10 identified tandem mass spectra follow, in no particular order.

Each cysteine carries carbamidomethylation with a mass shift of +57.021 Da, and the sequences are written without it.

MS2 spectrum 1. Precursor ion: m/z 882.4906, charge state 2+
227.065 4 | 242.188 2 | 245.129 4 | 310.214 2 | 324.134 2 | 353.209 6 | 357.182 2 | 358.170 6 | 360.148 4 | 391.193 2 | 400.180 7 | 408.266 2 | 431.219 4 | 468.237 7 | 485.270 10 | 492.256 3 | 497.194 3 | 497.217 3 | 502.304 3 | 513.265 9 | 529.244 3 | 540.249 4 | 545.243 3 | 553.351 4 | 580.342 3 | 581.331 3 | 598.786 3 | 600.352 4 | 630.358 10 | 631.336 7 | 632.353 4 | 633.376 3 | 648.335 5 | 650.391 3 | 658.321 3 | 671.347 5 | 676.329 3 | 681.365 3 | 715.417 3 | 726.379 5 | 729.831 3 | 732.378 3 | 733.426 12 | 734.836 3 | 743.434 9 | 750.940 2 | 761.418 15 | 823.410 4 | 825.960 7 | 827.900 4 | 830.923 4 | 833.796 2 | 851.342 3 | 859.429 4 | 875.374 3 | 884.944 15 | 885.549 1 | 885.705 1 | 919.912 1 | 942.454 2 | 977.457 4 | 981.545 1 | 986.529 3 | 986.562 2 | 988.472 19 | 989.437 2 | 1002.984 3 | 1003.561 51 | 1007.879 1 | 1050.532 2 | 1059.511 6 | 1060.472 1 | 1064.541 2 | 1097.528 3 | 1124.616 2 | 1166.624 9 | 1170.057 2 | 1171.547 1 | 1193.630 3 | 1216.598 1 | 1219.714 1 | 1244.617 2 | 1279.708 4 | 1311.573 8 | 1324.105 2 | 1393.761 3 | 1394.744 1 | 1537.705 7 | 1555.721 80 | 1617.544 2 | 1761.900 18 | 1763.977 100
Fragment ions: 630.358 [y(6)], 743.434 [y(7)], 1003.561 [y(9)], 1166.624 [y(10)], 1279.708 [y(11)], 1393.761 [y(12)], 825.960 [y(14)++], 242.188 [b(2)], 485.270 [b(4)], 761.418 [b(6)], 986.529 [y(9)-NH3], 468.237 [b(4)-NH3], 580.342 [b(5)-H2O], 581.331 [b(5)-NH3], 733.426 [a(6)], 1763.977 [p]
Interpretation: LKENLYPYLGPSTLR (99%)

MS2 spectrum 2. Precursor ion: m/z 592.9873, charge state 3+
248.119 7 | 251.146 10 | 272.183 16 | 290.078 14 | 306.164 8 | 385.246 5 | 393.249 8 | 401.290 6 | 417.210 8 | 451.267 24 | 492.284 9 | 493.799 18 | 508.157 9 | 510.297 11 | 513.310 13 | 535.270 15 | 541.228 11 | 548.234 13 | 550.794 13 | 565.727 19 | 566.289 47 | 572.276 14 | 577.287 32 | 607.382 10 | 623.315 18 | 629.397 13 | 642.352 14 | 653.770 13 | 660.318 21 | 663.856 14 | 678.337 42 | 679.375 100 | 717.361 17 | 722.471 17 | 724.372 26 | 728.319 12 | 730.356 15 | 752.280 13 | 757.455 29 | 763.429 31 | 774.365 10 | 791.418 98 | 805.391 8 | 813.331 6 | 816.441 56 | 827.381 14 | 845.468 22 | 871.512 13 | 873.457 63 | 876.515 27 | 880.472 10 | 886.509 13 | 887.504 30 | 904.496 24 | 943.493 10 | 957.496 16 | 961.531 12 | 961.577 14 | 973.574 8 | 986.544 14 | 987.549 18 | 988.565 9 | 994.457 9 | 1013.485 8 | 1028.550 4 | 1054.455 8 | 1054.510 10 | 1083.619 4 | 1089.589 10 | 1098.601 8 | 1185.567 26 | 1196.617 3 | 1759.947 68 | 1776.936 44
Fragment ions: 451.267 [y(3)], 566.289 [y(4)], 679.375 [y(5)], 816.441 [y(6)], 873.457 [y(7)], 986.544 [y(8)], 577.287 [b(4)], 678.337 [b(5)], 791.418 [b(6)], 904.496 [b(7)], 961.531 [b(8)], 1098.601 [b(9)], 663.856 [b(11)++], 660.318 [b(5)-H2O], 886.509 [b(7)-H2O], 763.429 [a(6)], 876.515 [a(7)], 385.246 [int TLLG]
Interpretation: RCLFTLLGHLDYIR (99%)

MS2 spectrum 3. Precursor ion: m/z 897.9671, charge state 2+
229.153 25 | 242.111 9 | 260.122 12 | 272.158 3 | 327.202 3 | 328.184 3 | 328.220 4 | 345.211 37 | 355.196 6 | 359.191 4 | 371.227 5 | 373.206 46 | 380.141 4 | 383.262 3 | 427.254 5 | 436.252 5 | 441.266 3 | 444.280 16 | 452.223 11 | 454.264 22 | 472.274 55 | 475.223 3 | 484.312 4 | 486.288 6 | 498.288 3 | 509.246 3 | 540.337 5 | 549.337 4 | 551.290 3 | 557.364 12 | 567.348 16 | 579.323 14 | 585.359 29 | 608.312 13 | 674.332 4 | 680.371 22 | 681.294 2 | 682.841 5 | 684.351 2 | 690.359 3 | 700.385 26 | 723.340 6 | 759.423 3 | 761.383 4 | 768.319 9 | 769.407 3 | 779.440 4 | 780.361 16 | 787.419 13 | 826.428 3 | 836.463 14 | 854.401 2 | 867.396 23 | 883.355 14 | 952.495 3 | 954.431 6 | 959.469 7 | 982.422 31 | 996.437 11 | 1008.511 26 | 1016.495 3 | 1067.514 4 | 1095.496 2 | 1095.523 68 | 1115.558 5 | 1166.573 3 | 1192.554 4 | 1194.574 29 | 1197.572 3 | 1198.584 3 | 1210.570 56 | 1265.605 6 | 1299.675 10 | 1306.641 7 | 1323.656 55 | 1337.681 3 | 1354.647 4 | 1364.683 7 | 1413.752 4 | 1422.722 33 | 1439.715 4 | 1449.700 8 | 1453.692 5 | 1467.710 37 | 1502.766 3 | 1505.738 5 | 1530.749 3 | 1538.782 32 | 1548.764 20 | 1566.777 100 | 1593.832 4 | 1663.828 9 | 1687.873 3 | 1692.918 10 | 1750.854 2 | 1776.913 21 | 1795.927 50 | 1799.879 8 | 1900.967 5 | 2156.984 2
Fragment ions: 1008.511 [y(9)], 1194.574 [y(10)], 260.122 [b(3)], 373.206 [b(4)], 472.274 [b(5)], 242.111 [b(3)-H2O], 355.196 [b(4)-H2O], 454.264 [b(5)-H2O], 345.211 [a(4)], 444.280 [a(5)]
Interpretation: GTTLVEWIWGGFSVDK (85%)

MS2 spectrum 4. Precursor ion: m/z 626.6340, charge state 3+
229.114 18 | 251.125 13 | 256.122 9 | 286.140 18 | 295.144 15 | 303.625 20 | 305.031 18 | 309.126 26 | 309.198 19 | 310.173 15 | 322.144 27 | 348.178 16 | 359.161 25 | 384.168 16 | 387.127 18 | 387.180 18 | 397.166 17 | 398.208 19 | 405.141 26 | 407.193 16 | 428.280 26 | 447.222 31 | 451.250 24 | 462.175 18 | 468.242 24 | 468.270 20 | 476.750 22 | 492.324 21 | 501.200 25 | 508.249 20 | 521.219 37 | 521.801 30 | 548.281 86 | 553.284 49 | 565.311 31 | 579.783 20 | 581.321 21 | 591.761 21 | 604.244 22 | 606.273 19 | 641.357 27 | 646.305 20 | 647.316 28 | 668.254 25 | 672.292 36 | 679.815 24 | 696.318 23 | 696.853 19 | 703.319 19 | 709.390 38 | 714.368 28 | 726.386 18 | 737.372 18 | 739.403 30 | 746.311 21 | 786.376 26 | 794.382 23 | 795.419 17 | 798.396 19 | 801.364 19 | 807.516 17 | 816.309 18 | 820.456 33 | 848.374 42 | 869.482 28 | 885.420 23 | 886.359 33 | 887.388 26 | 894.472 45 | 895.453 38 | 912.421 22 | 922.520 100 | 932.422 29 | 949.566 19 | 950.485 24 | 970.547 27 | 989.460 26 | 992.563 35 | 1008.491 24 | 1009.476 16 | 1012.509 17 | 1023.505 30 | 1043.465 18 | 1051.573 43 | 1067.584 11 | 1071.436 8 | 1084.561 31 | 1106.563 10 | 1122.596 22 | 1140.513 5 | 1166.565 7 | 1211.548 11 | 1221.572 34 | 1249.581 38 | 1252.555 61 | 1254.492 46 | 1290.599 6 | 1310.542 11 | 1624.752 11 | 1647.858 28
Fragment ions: 703.319 [y(5)], 521.219 [y(9)++], 1140.513 [y(10)], 1211.548 [y(11)], 606.273 [y(11)++], 679.815 [y(12)++], 407.193 [b(3)], 894.472 [b(8)], 579.783 [b(11)-NH3++]
Interpretation: YKDLFAVGHGSYDFMK (90%)

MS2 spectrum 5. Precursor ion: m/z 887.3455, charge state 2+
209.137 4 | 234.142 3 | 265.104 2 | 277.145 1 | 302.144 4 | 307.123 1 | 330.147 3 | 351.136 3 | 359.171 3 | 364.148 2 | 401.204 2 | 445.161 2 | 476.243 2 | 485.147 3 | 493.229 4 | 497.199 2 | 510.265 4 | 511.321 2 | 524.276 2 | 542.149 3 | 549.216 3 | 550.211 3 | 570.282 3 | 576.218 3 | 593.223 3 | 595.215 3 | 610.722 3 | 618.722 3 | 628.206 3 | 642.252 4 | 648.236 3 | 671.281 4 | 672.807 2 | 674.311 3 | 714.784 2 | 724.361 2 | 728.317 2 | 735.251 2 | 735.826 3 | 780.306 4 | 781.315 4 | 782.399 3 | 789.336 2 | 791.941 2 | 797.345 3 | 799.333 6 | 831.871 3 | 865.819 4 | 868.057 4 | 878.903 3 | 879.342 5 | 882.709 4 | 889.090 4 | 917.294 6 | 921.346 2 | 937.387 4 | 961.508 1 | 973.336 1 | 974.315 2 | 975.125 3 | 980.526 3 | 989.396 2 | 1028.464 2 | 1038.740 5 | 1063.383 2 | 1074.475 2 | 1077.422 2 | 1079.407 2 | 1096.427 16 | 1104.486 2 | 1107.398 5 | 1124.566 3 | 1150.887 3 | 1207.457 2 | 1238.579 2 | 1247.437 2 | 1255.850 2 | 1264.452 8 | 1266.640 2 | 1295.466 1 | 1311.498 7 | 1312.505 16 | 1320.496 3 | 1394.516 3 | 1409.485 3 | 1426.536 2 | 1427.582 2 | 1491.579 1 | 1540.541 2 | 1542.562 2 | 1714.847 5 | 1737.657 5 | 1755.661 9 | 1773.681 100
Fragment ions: 234.142 [y(2)], 510.265 [y(4)], 799.333 [y(6)], 1096.427 [y(8)], 1311.498 [y(10)], 1426.536 [y(11)], 550.211 [b(5)], 1264.452 [b(10)], 1540.541 [b(12)], 493.229 [y(4)-NH3], 781.315 [y(6)-H2O], 1079.407 [y(8)-NH3], 1207.457 [y(9)-NH3], 1409.485 [y(11)-NH3], 330.147 [b(3)-H2O], 1773.681 [p]
Interpretation: [Acetyl]-GTFDSQCHECFESK (99%)

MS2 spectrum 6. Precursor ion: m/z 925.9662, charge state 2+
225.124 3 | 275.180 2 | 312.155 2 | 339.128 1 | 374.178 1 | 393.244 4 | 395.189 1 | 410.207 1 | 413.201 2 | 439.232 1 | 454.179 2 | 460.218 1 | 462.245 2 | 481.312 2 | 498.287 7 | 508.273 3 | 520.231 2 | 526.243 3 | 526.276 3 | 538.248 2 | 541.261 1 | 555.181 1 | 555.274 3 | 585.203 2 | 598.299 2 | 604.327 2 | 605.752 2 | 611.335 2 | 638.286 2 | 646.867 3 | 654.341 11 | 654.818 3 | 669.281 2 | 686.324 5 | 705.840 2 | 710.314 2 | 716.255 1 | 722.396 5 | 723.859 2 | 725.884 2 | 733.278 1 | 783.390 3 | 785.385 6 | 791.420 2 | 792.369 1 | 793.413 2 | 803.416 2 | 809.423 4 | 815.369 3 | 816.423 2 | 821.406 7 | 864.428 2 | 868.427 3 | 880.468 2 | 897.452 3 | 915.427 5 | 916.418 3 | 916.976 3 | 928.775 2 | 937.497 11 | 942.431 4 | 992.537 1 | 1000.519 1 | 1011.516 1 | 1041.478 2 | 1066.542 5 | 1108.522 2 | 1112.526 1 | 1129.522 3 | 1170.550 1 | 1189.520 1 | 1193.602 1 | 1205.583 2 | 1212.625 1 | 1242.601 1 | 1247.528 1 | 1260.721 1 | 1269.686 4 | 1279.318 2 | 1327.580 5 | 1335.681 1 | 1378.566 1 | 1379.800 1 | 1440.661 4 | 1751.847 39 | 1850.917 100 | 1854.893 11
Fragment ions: 393.244 [y(3)], 722.396 [y(6)], 880.468 [y(8)], 937.497 [y(9)], 1066.542 [y(10)], 1751.847 [y(16)], 413.201 [b(4)], 654.341 [b(6)], 785.385 [b(7)], 1129.522 [b(11)], 791.420 [y(7)-H2O], 654.818 [y(12)-NH3++], 395.189 [b(4)-H2O], 508.273 [b(5)-H2O], 1327.580 [b(13)-H2O], 1440.661 [b(14)-H2O], 916.976 [p-H2O++], 1850.917 [p], 460.218 [int SLQM], 555.274 [int PESLQ]
Interpretation: VPESLQMEGASESLFVK (99%)

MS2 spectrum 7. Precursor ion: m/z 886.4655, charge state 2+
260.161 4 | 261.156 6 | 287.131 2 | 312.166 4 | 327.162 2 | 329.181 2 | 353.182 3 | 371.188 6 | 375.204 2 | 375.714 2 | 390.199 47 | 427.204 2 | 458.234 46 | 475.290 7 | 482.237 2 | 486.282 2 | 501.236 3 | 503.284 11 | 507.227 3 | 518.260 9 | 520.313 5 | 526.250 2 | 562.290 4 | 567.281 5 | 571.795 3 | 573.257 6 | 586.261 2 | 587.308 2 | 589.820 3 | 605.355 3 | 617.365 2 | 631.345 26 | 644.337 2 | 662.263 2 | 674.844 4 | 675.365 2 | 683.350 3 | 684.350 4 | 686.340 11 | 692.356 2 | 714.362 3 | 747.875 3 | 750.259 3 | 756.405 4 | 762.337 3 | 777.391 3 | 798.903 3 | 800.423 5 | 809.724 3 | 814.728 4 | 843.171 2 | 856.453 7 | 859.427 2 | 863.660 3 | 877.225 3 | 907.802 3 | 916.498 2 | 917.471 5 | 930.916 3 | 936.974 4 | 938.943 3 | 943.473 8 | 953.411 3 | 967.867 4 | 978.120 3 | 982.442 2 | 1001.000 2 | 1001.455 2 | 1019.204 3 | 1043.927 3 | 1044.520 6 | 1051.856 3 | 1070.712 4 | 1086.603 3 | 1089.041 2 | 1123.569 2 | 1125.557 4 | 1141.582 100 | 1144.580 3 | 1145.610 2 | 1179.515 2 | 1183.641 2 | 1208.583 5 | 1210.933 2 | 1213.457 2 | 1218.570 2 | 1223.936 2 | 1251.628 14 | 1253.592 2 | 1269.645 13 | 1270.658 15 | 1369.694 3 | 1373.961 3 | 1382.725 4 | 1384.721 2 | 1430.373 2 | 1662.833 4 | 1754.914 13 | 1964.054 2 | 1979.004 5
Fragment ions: 458.234 [y(4)], 573.257 [y(5)], 686.340 [y(6)], 856.453 [y(8)], 943.473 [y(9)], 1044.520 [y(10)], 1141.582 [y(11)], 1269.645 [y(12)], 1382.725 [y(13)], 261.156 [b(2)], 390.199 [b(3)], 503.284 [b(4)], 631.345 [b(5)], 1086.603 [b(10)], 287.131 [y(2)-NH3], 1123.569 [y(11)-H2O], 562.290 [y(11)-H2O++], 1251.628 [y(12)-H2O], 683.350 [y(13)-NH3++], 747.875 [y(14)-NH3++], 475.290 [a(4)], 327.162 [int QPT], 353.182 [int EIQ-H2O], 371.188 [int EIQ], 518.260 [int FEIQ], 1270.658 [y(12) isotope]
Interpretation: IFEIQPTSGILDPGER (99%)

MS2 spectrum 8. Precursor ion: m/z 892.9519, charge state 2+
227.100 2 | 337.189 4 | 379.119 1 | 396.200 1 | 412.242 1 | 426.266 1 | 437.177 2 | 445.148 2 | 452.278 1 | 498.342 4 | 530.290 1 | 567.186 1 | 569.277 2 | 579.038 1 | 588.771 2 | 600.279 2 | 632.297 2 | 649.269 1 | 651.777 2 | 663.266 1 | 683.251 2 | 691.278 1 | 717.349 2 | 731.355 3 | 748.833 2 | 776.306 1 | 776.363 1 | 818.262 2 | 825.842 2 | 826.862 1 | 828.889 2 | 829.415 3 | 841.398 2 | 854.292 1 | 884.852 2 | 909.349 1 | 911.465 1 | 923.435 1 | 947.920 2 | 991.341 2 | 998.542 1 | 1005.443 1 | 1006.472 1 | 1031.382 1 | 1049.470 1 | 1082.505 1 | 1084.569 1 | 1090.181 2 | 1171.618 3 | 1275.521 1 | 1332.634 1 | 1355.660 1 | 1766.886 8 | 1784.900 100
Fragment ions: 498.342 [y(4)], 1084.569 [y(9)], 1171.618 [y(10)], 828.889 [y(14)++], 337.189 [b(3)-H2O], 1784.900 [p]
Interpretation: KPEVCSSQENQPLLR (90%)

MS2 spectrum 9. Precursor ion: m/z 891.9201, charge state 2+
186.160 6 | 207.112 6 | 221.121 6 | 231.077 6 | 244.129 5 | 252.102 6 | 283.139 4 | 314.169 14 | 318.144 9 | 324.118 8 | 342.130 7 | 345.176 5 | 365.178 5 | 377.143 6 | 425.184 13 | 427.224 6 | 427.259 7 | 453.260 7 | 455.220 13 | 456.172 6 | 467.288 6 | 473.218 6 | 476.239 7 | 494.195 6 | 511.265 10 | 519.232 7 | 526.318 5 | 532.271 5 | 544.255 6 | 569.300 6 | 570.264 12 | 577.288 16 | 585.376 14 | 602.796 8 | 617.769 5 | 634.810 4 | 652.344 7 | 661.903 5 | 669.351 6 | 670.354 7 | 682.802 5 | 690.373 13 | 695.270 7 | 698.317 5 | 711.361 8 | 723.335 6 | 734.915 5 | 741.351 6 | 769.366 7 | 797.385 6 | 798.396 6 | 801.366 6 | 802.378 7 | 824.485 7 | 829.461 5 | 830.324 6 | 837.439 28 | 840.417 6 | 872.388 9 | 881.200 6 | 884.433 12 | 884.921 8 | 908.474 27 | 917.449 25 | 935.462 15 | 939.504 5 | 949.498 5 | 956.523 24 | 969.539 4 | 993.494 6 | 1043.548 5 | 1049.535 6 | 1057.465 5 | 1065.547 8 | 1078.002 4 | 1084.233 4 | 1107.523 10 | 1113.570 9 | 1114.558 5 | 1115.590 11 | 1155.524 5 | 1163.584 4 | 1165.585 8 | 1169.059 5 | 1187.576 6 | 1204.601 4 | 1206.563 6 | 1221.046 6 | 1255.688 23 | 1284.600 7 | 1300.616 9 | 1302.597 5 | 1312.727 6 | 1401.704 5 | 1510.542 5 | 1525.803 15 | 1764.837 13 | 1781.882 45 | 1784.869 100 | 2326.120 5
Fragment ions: 476.239 [y(4)], 577.288 [y(5)], 690.373 [y(6)], 837.439 [y(7)], 908.474 [y(8)], 1300.616 [y(11)], 1206.563 [b(10)], 318.144 [b(3)-H2O], 695.270 [b(6)-NH3], 207.112 [a(2)]
Interpretation: FSTFNDYAFLTAEEK (90%)

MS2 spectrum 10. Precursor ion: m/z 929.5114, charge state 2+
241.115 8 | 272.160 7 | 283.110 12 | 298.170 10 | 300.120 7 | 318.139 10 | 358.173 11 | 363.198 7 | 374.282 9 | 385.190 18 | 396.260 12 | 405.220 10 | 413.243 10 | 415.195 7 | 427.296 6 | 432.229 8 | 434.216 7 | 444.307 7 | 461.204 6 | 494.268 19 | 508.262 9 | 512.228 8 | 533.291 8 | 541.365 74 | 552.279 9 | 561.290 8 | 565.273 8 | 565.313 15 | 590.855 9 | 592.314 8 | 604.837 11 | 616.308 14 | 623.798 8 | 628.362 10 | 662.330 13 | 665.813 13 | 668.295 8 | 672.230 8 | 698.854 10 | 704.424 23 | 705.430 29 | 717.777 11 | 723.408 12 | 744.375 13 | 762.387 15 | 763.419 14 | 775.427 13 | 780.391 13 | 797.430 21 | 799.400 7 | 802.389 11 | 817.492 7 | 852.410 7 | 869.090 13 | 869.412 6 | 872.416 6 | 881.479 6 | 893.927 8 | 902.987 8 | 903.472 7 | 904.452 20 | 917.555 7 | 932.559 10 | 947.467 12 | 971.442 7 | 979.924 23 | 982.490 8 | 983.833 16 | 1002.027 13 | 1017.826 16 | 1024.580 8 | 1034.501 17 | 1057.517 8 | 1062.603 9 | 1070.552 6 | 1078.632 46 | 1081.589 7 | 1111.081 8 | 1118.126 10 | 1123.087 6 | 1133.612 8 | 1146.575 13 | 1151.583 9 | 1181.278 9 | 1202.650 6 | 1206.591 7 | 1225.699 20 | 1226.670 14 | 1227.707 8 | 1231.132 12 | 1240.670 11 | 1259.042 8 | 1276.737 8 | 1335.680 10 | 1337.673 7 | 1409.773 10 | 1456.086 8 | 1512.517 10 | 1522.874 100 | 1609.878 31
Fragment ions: 541.365 [y(5)], 704.424 [y(6)], 1078.632 [y(9)], 1225.699 [y(10)], 1522.874 [y(13)], 1609.878 [y(14)], 780.391 [b(7)], 427.296 [y(4)-NH3], 604.837 [y(10)-NH3++], 318.139 [b(3)-H2O], 415.195 [b(4)-H2O], 762.387 [b(7)-H2O], 592.314 [int PSLFF]
Interpretation: TFSPSLFFNLYPALIK (90%)

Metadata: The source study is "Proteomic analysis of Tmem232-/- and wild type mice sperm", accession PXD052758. Taxonomy: Mus musculus. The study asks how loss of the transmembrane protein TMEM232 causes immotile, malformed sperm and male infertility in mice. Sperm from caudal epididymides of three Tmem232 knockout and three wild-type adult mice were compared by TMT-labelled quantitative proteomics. The protease used was trypsin. The mass spectrometer was timsTOF Pro. Note that fragments of known charge are reported as if singly charged.